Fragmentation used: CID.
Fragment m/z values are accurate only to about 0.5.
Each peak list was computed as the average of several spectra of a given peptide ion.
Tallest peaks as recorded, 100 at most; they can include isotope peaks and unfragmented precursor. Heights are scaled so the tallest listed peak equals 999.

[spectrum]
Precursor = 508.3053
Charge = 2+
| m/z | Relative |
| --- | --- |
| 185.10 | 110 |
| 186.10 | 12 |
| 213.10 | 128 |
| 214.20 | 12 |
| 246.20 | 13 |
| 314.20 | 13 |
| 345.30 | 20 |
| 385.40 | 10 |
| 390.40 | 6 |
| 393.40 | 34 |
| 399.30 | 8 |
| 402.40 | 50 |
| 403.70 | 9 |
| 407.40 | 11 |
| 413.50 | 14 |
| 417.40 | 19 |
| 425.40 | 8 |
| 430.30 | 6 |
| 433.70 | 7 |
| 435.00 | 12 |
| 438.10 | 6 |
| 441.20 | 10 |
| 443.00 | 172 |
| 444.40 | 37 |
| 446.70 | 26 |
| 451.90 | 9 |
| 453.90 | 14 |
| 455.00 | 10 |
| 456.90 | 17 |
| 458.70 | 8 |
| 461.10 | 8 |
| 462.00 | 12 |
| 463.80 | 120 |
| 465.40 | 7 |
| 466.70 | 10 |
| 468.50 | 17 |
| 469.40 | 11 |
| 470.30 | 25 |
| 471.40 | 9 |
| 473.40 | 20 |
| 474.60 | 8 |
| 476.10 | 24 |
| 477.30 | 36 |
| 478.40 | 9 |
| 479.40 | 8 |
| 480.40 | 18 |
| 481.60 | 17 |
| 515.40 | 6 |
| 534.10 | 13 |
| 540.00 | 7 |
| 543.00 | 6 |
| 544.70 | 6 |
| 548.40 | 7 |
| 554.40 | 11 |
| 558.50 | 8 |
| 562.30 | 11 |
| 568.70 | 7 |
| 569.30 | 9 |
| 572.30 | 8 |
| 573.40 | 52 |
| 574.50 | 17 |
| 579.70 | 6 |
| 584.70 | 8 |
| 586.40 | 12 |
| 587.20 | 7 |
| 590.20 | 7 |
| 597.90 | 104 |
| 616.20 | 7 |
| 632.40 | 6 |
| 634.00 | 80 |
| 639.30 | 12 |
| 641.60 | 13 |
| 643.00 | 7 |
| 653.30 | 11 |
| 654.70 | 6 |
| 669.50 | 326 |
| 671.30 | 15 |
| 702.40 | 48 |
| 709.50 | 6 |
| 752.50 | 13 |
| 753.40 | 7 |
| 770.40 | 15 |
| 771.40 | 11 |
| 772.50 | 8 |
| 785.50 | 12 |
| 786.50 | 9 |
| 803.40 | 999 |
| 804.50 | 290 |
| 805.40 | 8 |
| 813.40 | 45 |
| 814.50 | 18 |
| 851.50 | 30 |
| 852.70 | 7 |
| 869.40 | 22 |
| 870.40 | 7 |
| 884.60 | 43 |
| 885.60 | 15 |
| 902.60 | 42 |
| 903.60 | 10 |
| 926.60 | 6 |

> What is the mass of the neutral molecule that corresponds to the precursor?
1014.596 Da [(m/z − 1.00728) × 2].

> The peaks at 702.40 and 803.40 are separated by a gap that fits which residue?
The two peaks differ by 101.00; this matches threonine (T), residue mass 101.05.

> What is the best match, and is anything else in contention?
1) IVTEEVVVK - 99%

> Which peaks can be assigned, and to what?
444.40: y4, 573.40: y5, 702.40: y6, 803.40: y7, 402.40: y7(2+), 902.60: y8, 213.10: b2, 869.40: b8, 393.40: y7-18(2+), 884.60: y8-18, 851.50: b8-18, 185.10: a2, 443.00: y8-18(2+) or b4, 574.50: y5+i, 804.50: y7+i, 870.40: b8+i, 885.60: y8-18+i, 903.60: y8+i

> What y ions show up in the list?
y4, y5, y6, y7 and y8.